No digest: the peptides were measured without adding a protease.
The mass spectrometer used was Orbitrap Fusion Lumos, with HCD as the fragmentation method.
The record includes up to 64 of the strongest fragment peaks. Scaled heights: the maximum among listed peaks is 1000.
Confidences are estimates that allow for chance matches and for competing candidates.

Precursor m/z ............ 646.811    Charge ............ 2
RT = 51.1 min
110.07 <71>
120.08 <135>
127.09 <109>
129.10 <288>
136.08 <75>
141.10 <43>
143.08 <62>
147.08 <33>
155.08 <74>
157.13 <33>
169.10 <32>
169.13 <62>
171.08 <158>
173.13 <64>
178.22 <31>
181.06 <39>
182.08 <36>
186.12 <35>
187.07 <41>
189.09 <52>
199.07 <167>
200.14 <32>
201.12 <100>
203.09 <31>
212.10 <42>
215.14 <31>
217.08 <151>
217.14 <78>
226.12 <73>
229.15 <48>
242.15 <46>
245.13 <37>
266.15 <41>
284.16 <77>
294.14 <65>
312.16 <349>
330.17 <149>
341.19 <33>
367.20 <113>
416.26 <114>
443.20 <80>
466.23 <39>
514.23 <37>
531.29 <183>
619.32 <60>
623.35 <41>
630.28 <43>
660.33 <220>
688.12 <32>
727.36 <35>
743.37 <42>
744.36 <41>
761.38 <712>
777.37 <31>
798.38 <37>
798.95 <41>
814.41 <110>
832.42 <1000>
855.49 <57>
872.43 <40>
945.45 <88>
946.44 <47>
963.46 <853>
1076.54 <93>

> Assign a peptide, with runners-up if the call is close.
#1 ESIMATEDRQL (secure)

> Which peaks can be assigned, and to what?
173.13 -> int SI-CO; 189.09 -> a2; 199.07 -> b2-H2O; 201.12 -> int SI; 203.09 -> int MA; 217.08 -> b2; 217.14 -> int IM-CO; 242.15 -> y2-H2O; 245.13 -> int IM; 312.16 -> b3-H2O; 330.17 -> b3; 416.26 -> y3; 443.20 -> b4-H2O; 514.23 -> b5-H2O; 531.29 -> y4; 660.33 -> y5; 743.37 -> y6-H2O; 744.36 -> y6-NH3; 761.38 -> y6; 814.41 -> y7-H2O; 832.42 -> y7; 945.45 -> y8-H2O; 963.46 -> y8; 1076.54 -> y9